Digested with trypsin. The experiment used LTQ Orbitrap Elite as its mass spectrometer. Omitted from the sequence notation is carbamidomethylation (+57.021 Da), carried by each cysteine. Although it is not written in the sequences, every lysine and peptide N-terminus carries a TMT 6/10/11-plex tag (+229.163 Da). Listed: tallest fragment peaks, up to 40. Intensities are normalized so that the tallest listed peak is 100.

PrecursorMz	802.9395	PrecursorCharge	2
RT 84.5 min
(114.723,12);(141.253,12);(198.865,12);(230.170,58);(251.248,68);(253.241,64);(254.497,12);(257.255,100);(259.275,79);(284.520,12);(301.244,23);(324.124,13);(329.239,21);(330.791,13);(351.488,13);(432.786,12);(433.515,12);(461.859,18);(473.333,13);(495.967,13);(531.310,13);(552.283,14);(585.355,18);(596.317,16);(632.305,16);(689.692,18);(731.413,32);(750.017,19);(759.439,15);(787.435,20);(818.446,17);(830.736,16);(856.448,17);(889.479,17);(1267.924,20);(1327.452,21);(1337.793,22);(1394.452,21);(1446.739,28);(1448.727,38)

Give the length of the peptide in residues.
Residues: 11.

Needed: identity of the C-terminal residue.
K, lysine.

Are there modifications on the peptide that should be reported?
No, none to report.

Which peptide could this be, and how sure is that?
- VGQAMASPEEK	0.99

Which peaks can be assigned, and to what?
* 230.170 = tag ion
* 731.413 = y4
* 301.244 = a1
* 329.239 = b1
* 787.435 = b6
* 585.355 = b4
* 818.446 = y5
* 889.479 = y6
* 856.448 = b7-H2O
* 759.439 = a6